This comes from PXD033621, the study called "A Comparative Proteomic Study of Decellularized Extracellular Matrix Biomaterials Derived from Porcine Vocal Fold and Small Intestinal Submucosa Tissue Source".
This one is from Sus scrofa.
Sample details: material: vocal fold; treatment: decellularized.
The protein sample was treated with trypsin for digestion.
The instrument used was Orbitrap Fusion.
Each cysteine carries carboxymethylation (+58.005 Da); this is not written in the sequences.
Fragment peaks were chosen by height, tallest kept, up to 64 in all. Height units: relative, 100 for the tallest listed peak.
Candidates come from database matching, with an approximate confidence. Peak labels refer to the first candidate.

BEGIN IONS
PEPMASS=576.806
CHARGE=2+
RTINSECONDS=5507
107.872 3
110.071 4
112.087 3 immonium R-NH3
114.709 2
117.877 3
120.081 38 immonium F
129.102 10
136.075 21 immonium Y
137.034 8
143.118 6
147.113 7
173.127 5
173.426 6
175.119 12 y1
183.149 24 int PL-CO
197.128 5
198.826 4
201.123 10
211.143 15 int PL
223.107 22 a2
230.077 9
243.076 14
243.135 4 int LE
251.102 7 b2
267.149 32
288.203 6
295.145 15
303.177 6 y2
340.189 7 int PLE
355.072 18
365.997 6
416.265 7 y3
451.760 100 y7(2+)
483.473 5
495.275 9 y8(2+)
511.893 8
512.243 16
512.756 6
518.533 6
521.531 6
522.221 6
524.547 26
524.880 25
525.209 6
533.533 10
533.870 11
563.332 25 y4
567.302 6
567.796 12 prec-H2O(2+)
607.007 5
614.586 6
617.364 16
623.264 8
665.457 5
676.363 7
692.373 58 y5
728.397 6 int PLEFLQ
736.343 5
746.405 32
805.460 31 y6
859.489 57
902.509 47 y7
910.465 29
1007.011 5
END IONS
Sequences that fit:
#1 YSPLEFLQR 0.99
Modified residues: none | Monoisotopic mass: 1151.5975 Da | Bond coverage: 8 of 8 | Measured neutral mass: 1151.597 Da